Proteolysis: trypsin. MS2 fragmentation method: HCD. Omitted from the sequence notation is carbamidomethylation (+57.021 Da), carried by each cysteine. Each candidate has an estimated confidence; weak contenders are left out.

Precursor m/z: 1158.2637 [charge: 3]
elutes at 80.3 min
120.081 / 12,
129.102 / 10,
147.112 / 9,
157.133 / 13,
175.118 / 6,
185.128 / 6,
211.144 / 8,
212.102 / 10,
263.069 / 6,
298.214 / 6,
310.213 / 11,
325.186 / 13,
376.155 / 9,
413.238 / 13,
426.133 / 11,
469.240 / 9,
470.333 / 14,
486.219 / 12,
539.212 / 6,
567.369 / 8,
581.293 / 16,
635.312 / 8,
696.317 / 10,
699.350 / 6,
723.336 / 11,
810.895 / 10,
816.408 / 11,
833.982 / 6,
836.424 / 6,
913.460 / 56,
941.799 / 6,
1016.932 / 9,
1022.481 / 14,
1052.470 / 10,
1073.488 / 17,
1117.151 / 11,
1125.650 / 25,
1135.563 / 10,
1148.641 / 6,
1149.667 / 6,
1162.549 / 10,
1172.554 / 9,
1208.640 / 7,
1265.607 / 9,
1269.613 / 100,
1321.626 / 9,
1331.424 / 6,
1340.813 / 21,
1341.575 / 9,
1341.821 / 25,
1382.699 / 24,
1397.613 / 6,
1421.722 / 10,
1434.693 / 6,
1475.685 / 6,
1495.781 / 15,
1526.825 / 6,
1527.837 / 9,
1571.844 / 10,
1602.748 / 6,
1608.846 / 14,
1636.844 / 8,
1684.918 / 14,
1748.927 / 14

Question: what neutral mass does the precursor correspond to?
The m/z less the proton mass (1.00728), all multiplied by 3, is 3471.769 Da.

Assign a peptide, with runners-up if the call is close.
{"ALIDM(+15.99)YIEGIADLGEMILLLPVCPPEEKDAK": 0.99}

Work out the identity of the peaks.
y1-H2O (129.102), y1 (147.112), a2 (157.133), b2 (185.128), int(LP) (211.144), int(DM(+15.99)) (263.069), b3 (298.214), int(LPV) (310.213), int(IDM(+15.99)) (376.155), b4 (413.238), int(DM(+15.99)Y) (426.133), int(IDM(+15.99)Y) (539.212), int(PPEEK) (581.293), y11++ (635.312), int(PPEEKD) (696.317), b6 (723.336), y7 (816.408), b7 (836.424), y8 (913.460), b9 (1022.481), y9 (1073.488), b10 (1135.563), y10 (1172.554), y11 (1269.613), b12 (1321.626), y12 (1382.699), b13 (1434.693), y13 (1495.781), b15-H2O (1602.748), y14 (1608.846)